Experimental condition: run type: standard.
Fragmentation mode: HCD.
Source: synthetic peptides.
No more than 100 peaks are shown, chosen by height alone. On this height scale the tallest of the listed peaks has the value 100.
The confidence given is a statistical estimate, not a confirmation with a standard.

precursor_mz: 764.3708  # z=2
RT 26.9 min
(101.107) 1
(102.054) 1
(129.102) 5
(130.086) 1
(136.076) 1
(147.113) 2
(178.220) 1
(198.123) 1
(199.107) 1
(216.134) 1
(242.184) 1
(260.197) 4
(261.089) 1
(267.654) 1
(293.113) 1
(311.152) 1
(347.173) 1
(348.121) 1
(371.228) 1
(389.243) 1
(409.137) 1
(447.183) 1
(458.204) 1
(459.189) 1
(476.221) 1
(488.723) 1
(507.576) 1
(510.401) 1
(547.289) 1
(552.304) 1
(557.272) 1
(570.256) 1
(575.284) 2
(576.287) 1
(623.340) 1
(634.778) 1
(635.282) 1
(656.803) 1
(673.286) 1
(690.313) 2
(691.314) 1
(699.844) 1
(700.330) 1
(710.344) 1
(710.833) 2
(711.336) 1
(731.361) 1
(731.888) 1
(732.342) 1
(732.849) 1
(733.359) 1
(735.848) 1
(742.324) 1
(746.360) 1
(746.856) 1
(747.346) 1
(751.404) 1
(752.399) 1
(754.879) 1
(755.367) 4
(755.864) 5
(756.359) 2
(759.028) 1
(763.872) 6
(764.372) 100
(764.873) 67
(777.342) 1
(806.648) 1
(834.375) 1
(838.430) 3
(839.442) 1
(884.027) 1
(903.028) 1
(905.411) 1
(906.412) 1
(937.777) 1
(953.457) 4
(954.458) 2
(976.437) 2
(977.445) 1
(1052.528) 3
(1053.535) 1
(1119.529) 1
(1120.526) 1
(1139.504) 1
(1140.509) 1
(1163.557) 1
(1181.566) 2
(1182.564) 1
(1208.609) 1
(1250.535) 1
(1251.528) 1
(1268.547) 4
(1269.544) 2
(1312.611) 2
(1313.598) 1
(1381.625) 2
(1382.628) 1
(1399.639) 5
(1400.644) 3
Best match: KSMEVDSGAAYELK [99%]
Molecular formula: C65H106N16O24S
Mass error: -1.1 ppm
Bond coverage: 13 of 13
Order not fixed by the main ion series: none
Assignments:
101.107 → a1
102.054 → E immonium
129.102 → y1-H2O
130.086 → y1-NH3
136.076 → Y immonium
147.113 → y1
198.123 → b2-H2O
199.107 → b2-NH3
216.134 → b2
242.184 → y2-H2O
260.197 → y2
261.089 → internal ME
293.113 → internal YE
347.173 → b3
348.121 → internal SME
371.228 → y3-H2O
389.243 → y3
458.204 → b4-H2O
459.189 → b4-NH3
476.221 → b4
488.723 → b10^2
547.289 → a5
552.304 → y4
557.272 → b5-H2O
570.256 → b11^2
575.284 → b5
576.287 → b5+i
623.340 → y5
634.778 → b12^2
635.282 → b12^2+i
656.803 → y12^2
673.286 → b6-NH3
690.313 → b6
691.314 → b6+i
700.330 → y13^2
751.404 → y7
755.367 → p-H2O^2
755.864 → p-NH3^2
756.359 → p-NH3^2+i
764.372 → p^2
764.873 → p^2+i
777.342 → b7
834.375 → b8
838.430 → y8
905.411 → b9
906.412 → b9+i
953.457 → y9
954.458 → y9+i
976.437 → b10
977.445 → b10+i
1052.528 → y10
1053.535 → y10+i
1139.504 → b11
1140.509 → b11+i
1163.557 → y11-H2O
1181.566 → y11
1182.564 → y11+i
1250.535 → b12-H2O
1251.528 → b12-H2O+i
1268.547 → b12
1269.544 → b12+i
1312.611 → y12
1381.625 → b13
1382.628 → b13+i
1399.639 → y13
1400.644 → y13+i